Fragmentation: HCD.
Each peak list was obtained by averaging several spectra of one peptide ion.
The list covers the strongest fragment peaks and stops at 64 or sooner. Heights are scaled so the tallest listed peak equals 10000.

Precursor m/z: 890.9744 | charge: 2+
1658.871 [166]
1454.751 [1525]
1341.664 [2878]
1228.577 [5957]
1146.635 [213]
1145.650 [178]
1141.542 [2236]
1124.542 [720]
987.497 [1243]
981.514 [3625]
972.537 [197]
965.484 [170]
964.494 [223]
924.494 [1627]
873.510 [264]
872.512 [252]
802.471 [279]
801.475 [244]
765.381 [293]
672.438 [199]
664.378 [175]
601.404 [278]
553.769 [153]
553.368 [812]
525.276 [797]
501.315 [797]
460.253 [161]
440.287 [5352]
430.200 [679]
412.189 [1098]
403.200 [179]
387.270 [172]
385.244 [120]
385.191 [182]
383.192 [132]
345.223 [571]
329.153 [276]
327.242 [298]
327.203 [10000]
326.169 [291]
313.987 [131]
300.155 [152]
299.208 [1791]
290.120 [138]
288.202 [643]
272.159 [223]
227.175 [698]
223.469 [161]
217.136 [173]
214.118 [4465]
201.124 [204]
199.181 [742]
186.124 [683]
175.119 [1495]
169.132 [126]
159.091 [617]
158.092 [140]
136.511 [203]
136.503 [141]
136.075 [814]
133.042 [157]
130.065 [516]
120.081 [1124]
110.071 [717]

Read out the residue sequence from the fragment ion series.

Charge 2+ and m/z 890.9744 put the neutral mass of the precursor at 1779.934 Da.

y series | from C-terminus | start H2O + H+ (19.018):
y1 175.119: +156.101 = R
y2 288.202: +113.083 = L/I
y3 387.270: +99.068 = V
y4 501.315: +114.045 = N
y5 664.378: +163.063 = Y
y7 924.494: +260.116 = a gap, perhaps L/I + M(+15.99), or P + Y
y8 981.514: +57.020 = G
y? 1141.542: +160.028 = a gap, perhaps C + G
y? 1228.577: +87.035 = S
y? 1341.664: +113.087 = L/I
y? 1454.751: +113.087 = L/I
MH+ - last y ion: 326.19 = a gap of unknown composition

Starting from a proton (1.007), the b series reads from the N-terminus:
b2 214.118: +213.111 = a gap, perhaps G + R, or N + V
b3 327.203: +113.085 = L/I
b4 440.287: +113.084 = L/I
b5 553.368: +113.081 = L/I

From these steps alone: [gap 213.111]LLLS[gap 160.028]G[gap 260.116]YNVLR. L = Leu or Ile.

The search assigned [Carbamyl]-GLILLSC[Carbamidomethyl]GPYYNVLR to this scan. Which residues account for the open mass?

213.111 = [Carbamyl]-GL (calculated 213.111)
160.028 = C[Carbamidomethyl] (calculated 160.031)
260.116 = PY (calculated 260.116)
Total: 1779.934 Da calculated, 1779.934 Da from the precursor.

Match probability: 99%
Peak identities: y1 = 175.12; y2 = 288.20; y3 = 387.27; y4 = 501.32; y5 = 664.38; y7 = 924.49; y8 = 981.51; y9 = 1141.54; y10 = 1228.58; y11 = 1341.66; y12 = 1454.75; b2 = 214.12; b3 = 327.20; b4 = 440.29; b5 = 553.37; y1-NH3 = 158.09; y8-NH3 = 964.49; a2 = 186.12; a3 = 299.21; int LI-CO = 199.18; int LS = 201.12; int LI = 227.18; immonium C(cam) = 133.04; immonium Y = 136.08; y8-NH3 isotope = 965.48